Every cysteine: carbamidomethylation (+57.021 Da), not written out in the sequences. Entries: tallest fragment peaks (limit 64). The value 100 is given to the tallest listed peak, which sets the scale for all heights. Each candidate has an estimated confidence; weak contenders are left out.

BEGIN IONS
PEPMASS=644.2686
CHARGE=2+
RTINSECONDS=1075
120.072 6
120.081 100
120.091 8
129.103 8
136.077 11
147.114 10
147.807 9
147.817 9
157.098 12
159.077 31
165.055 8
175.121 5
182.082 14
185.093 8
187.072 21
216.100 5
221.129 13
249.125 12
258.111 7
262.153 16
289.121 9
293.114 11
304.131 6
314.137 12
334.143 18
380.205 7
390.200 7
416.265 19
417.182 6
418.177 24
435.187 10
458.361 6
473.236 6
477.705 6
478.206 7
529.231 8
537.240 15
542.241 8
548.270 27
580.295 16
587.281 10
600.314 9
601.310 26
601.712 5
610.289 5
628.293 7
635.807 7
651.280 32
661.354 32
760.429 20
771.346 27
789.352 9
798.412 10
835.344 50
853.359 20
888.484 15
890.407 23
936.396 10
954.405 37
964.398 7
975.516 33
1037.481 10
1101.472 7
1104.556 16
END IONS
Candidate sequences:
1) DAFTW(ox)NM(ox)NEK, probability 90%
Modified residues: oxidation on W5 and oxidation on M7
Explained intensity: 53%
Bonds covered: 7 of 9
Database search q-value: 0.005
From protein: SWI/SNF-related matrix-associated actin-dependent regulator of chromatin subfamily B member 1 (SMARCB1, Q12824)
Position in protein: 202-211
Observed mass: 1286.523 Da
Matched peaks: 120.08 [imm(F)], 129.10 [y1-H2O], 147.11 [y1], 159.08 [a2], 187.07 [b2], 221.13 [int FT-CO], 249.13 [int FT], 304.13 [int TW(ox)], 334.14 [b3], 390.20 [y3], 417.18 [b4-H2O], 418.18 [y6-H2O(2+)], 435.19 [b4], 473.24 [y4-CH4SO], 477.71 [y7(2+)], 478.21 [y7(2+) isotope], 537.24 [y4], 542.24 [y8-H2O(2+)], 587.28 [y5-CH4SO], 651.28 [y5], 789.35 [y6-CH4SO], 835.34 [y6-H2O], 853.36 [y6], 890.41 [y7-CH4SO], 936.40 [y7-H2O], 954.41 [y7], 1037.48 [y8-CH4SO], 1101.47 [y8]

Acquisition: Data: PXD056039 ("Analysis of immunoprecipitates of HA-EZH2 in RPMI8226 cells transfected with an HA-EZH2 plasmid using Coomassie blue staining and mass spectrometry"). Species sampled: Homo sapiens. Conditions of this sample: strain: RPMI8226; material: myeloma cell line immunoprecipitate; genotype: transfected with HA-EZH2 plasmid; treatment: anti-HA immunoprecipitation (bait HA-EZH2); extract: anti-HA immunoprecipitate, SDS-PAGE gel band, trypsin digest. Protease for the digest: trypsin. Spectra from LTQ Orbitrap, fragmentation method HCD.